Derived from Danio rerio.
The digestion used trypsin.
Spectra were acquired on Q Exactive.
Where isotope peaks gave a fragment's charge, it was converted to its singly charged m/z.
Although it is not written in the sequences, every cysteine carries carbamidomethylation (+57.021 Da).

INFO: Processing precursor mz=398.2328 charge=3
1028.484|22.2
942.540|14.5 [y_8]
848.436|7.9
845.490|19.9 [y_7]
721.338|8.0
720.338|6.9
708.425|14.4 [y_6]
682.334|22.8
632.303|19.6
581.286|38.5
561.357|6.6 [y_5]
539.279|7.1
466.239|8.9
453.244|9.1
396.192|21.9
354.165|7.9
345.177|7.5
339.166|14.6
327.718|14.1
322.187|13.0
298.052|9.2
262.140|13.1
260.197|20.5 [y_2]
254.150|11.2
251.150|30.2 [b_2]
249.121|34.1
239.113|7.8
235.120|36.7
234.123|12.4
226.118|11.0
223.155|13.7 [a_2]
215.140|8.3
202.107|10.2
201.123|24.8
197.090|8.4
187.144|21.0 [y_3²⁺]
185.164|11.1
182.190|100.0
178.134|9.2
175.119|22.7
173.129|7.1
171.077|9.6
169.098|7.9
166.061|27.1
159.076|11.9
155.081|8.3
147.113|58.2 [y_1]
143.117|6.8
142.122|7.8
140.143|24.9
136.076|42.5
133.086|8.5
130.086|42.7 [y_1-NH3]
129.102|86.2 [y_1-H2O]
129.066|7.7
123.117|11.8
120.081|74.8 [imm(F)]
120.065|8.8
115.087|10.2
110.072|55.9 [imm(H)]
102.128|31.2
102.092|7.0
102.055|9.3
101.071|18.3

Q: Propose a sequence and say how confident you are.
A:
1. LHPHFSTILK 99%